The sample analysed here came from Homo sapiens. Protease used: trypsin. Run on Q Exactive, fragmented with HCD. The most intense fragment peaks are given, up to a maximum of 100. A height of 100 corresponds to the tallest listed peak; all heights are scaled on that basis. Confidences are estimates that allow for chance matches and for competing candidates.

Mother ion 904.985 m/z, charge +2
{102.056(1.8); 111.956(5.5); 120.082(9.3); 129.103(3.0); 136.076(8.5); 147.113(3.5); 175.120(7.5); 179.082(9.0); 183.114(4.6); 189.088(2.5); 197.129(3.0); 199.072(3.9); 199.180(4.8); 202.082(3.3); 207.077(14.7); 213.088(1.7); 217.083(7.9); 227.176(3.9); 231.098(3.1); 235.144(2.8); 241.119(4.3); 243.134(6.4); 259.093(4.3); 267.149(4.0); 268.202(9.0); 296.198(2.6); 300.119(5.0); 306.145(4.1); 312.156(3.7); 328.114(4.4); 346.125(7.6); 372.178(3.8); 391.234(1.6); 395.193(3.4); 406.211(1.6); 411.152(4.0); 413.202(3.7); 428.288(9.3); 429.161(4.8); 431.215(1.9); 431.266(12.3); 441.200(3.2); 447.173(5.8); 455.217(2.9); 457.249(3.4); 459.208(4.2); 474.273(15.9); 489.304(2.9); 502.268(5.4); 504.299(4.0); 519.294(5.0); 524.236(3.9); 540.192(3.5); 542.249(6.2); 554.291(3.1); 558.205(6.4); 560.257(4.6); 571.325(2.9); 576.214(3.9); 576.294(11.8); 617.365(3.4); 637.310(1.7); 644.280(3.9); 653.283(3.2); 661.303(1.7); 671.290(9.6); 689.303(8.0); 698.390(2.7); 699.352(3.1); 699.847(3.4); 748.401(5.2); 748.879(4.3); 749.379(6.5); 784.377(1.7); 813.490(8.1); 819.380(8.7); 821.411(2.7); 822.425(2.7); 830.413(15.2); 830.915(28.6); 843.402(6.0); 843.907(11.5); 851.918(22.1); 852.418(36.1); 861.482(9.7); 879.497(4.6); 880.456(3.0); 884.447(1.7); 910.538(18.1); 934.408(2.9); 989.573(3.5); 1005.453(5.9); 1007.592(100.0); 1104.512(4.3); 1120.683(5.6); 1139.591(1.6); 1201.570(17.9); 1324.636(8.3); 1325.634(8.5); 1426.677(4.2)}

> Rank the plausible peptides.
ETSEELLPPPVQTQIK (99%)

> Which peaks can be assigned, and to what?
a1 = 102.056; y1-H2O = 129.103; y1 = 147.113; b2-H2O = 213.088; b2 = 231.098; b3-H2O = 300.119; internal SEE-H2O = 328.114; internal SEE = 346.125; internal EEL = 372.178; internal PPPV = 391.234; b4-H2O = 429.161; b4 = 447.173; internal SEEL = 459.208; y4 = 489.304; y9^2 = 504.299; internal PPPVQ = 519.294; b5-H2O = 558.205; b5 = 576.214; y5 = 617.365; a6 = 661.303; b6-H2O = 671.290; b6 = 689.303; b7-H2O = 784.377; y7 = 813.490; y8 = 910.538; y9-H2O = 989.573; y9 = 1007.592; y10 = 1120.683

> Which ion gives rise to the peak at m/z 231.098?
mz=231.098; ion=b2; description=the first 2 residues (ET), charge 1+

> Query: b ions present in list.
b2, b4, b5 and b6.

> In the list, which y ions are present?
y1, y4, y5, y7, y8, y9 and y10.

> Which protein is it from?
NADH dehydrogenase [ubiquinone] 1 alpha subcomplex assembly factor 2 (NDUFAF2, Q8N183), residues 115 to 130.